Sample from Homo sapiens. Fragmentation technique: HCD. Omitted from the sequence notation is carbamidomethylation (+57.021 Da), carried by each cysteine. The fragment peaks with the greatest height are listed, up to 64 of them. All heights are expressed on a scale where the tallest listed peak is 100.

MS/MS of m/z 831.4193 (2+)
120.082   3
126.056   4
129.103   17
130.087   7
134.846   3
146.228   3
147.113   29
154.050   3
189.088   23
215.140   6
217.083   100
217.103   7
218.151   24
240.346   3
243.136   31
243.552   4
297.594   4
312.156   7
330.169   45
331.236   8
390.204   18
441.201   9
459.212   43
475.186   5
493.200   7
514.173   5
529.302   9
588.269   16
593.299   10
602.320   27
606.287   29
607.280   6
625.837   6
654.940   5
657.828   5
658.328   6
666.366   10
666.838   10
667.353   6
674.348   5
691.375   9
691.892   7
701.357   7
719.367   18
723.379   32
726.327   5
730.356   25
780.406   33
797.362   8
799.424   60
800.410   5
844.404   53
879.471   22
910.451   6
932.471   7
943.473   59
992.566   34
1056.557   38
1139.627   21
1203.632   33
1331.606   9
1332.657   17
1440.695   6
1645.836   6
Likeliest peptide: SEIEFLVNHM[+15.9949]DLAK
Reliability: very high, 99%
Also possible: none
Modifications: oxidation on M10 | Molecular formula: C73H116N18O24S | Calculated monoisotopic mass: 1660.8131 Da | Error: +6.6 ppm | Cleavages seen: 11 of 13 | Protein match: Exocyst complex component 1 (EXOC1, Q9NV70) | Protein's organism: Homo sapiens
Fragment assignments:
120.082	imm(F)
129.103	y1-H2O
130.087	y1-NH3
147.113	y1
189.088	a2
215.140	internal EI-CO
217.083	b2
218.151	y2
243.136	internal EI
312.156	b3-H2O
330.169	b3
331.236	y3
390.204	internal IEF
441.201	b4-H2O
459.212	b4
514.173	internal NHM[+15.9949]D
529.302	y5-CH4SO
588.269	b5-H2O
593.299	y5
602.320	y10^2+
606.287	b5
657.828	y11-H2O^2+
658.328	y11-NH3^2+
666.366	y6-CH4SO
666.838	y11^2+
691.375	a6
701.357	b6-H2O
719.367	b6
723.379	y12^2+
730.356	y6
780.406	y7-CH4SO
799.424	precursor-CH4SO^2+
844.404	y7
879.471	y8-CH4SO
932.471	b8
943.473	y8
1056.557	y9
1139.627	y10-CH4SO
1203.632	y10
1331.606	b11
1332.657	y11